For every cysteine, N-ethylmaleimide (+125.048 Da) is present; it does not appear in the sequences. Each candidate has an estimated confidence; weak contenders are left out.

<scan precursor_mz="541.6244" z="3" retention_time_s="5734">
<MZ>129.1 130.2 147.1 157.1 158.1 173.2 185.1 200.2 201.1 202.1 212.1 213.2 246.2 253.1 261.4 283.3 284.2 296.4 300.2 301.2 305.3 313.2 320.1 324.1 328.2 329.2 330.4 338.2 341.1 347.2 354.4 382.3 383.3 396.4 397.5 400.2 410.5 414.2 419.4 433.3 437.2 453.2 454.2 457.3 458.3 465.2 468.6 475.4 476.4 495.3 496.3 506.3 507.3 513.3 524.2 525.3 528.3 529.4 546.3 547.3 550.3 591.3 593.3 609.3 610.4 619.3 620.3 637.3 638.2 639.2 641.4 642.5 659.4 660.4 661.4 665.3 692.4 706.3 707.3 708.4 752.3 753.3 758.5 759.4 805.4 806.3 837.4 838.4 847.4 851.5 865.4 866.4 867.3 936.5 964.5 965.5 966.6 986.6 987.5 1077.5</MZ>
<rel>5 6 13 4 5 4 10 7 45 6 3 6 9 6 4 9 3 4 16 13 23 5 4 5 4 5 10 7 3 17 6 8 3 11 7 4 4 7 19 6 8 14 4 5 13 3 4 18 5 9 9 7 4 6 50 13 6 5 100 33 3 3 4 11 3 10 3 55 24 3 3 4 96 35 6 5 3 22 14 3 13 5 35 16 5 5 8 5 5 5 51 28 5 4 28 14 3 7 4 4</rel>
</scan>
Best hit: SLHDALCVLAQTVK
Assignment confidence: very high, 99%
Modifications: only the fixed ones | Chemical formula: C71H119N19O22S | Monoisotopic mass: 1621.8498 Da | Error: +1.0 ppm | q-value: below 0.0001 | Precursor neutral mass: 1621.851 Da | Residues whose order the peaks leave open: S1-L2
Annotated peaks: y1 +K = 147.1; y2 +V = 246.2; y3 +T = 347.2; y4 +Q = 475.4; y5 +A = 546.3; y6 +L = 659.4; y6^2 = 330.4; y7 +V = 758.5; y8 +C = 986.6; y9^2 +L = 550.3; b2 +SL = 201.1; b3 +H = 338.2; b4 +D = 453.2; b5 +A = 524.2; b6 +L = 637.3; b7 +C = 865.4; b7^2 = 433.3; b8 +V = 964.5; b9 +L = 1077.5; y1-H2O = 129.1; y4-H2O = 457.3; y4-NH3 = 458.3; y5-H2O = 528.3; y6-H2O = 641.4; b5-H2O = 506.3; b6-H2O = 619.3; b7-H2O = 847.4; a2 = 173.2; a6 = 609.3; b4 iso1 = 454.2; y4 iso1 = 476.4; b5 iso1 = 525.3; y5 iso1 = 547.3; b6-H2O iso1 = 620.3; b6 iso1 = 638.2; y6 iso1 = 660.4; y7 iso1 = 759.4; b7 iso1 = 866.4; b8 iso1 = 965.5; y8 iso1 = 987.5

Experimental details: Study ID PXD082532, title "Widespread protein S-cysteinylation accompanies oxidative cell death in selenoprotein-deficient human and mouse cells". The study covers Homo sapiens and Mus musculus. Sample details: extract: in-gel tryptic digest. The enzyme used for digestion was trypsin. Which instrument and fragmentation? Orbitrap Fusion Lumos and HCD. Fragment tolerance: 0.5 m/z.